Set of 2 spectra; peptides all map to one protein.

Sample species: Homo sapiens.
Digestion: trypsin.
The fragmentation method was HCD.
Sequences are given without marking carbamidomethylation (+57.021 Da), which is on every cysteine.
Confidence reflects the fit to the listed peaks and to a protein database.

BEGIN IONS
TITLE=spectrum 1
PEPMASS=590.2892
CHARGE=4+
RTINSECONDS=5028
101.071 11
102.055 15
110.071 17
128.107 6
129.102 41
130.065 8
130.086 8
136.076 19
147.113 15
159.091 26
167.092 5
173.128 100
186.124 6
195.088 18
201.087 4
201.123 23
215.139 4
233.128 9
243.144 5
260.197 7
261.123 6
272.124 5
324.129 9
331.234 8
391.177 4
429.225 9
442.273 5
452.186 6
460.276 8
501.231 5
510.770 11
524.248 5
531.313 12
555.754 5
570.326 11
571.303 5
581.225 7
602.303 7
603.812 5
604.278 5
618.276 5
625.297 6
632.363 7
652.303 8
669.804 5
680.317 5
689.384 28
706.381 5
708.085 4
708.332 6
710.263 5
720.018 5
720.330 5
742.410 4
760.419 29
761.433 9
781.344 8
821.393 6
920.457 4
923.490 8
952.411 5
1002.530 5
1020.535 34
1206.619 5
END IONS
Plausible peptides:
#1 TVGHEQEEGGKWPYAGTAEAIK, probability 99%
What each peak is: y1 (147.11); y2 (260.20); y3 (331.23); y4 (460.28); y5 (531.31); y6 (632.36); y7 (689.38); y8 (760.42); y9 (923.49); y10 (1020.54); y10(2+) (510.77); y11 (1206.62); y11(2+) (603.81); y20(3+) (720.02); b2 (201.12); b5 (524.25); b6 (652.30); b7 (781.34); b7(2+) (391.18); b12(2+) (669.80); y1-18 (129.10); y1-17 (130.09); y4-18 (442.27); y8-18 (742.41); y10-18 (1002.53); a2 (173.13); GH-28 internal (167.09); GK internal (186.12); GH internal (195.09); AE internal (201.09); PY-28 internal (233.13); GGK internal (243.14); PY internal (261.12); AEA internal (272.12); GHE internal (324.13); GGKW internal (429.23); GHEQ internal (452.19); immonium Q (101.07); immonium E (102.06); immonium H (110.07); immonium Y (136.08); immonium W (159.09)

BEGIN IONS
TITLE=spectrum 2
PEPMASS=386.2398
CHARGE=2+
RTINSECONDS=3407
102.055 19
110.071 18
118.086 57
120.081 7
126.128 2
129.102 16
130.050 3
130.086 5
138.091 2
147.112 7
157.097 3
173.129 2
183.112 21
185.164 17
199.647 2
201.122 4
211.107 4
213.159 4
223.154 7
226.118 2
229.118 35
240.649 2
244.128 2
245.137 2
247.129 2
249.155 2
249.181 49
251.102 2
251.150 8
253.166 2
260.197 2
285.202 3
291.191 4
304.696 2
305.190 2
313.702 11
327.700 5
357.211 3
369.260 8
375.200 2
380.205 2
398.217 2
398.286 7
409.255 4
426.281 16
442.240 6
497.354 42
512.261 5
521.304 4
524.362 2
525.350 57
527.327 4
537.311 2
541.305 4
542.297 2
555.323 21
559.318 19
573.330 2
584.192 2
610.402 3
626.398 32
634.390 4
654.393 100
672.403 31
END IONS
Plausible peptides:
#1 VLRGVEV, probability 99%
What each peak is: y1 (118.09); y2 (247.13); y5 (559.32); y6 (672.40); b2 (213.16); b3 (369.26); b4 (426.28); b5 (525.35); b6 (654.39); b6(2+) (327.70); y2-18 (229.12); y5-18 (541.31); y5-17 (542.30); b4-17 (409.26); a2 (185.16); a4 (398.29); a5 (497.35); a6 (626.40); GV-28 internal (129.10); GV internal (157.10); RGVE internal (442.24); immonium E (102.06)

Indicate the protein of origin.
Glutamine amidotransferase-like class 1 domain-containing protein 3, mitochondrial (GATD3, P0DPI2).

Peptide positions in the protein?
VLRGVEV (186-192), TVGHEQEEGGKWPYAGTAEAIK (193-214).

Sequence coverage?
covered=29; length=268 residues; coverage=11%